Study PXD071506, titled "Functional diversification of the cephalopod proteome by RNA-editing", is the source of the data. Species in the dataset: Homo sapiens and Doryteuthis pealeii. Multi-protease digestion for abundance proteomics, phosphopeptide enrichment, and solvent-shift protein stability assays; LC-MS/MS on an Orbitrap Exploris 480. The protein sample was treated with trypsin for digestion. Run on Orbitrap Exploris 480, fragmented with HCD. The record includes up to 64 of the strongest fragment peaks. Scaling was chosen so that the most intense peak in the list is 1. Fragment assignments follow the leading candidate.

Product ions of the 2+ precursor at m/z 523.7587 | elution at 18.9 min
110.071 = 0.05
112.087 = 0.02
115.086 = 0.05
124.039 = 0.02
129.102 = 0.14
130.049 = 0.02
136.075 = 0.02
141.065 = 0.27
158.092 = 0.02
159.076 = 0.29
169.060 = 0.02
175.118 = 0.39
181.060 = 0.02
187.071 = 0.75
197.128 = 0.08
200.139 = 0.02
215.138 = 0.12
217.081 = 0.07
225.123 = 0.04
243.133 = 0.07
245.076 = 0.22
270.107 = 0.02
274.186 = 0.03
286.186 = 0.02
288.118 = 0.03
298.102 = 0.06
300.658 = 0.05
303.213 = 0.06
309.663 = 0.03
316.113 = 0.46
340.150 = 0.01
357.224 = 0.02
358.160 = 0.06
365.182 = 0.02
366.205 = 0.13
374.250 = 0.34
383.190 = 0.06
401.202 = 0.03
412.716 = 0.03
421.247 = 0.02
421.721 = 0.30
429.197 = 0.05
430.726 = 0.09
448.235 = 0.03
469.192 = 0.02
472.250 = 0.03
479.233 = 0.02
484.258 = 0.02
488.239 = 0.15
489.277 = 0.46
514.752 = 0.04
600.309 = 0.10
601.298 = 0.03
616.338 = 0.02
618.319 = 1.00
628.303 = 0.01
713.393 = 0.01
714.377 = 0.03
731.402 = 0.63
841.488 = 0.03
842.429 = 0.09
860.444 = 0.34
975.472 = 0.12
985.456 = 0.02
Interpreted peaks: imm. R-NH3 = 112.087; y1-NH3+ = 158.092; a2+ = 159.076; b2-H2O+ = 169.060; y1+ = 175.118; b2+ = 187.071; int. AK = 200.139; int. EL-CO = 215.138; int. DE-CO = 217.081; int. EL-H2O = 225.123; int. EL = 243.133; int. DE = 245.076; y2-NH3+ = 286.186; a3+ = 288.118; b3-H2O+ = 298.102; y5-H2O++ = 300.658; y2+ = 303.213; y5++ = 309.663; b3+ = 316.113; int. DEL-H2O = 340.150; y3-NH3+ = 357.224; int. DEL = 358.160; y6++ = 366.205; y3+ = 374.250; a4+ = 401.202; y7-H2O++ = 421.721; b4+ = 429.197; y7++ = 430.726; y4-NH3+ = 472.250; y8-H2O++ = 479.233; y8++ = 488.239; y4+ = 489.277; prec-H2O++ = 514.752; y5-H2O+ = 600.309; y5-NH3+ = 601.298; y5+ = 618.319; y6-H2O+ = 713.393; y6-NH3+ = 714.377; y6+ = 731.402; y7-H2O+ = 842.429; y7+ = 860.444; y8+ = 975.472
Assignment: ADELEDAKR
ID confidence: near certain, 99%
Mass error: -1.1 ppm | Share of listed intensity explained: 87% | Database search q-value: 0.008 | Observed mass: 1045.503 Da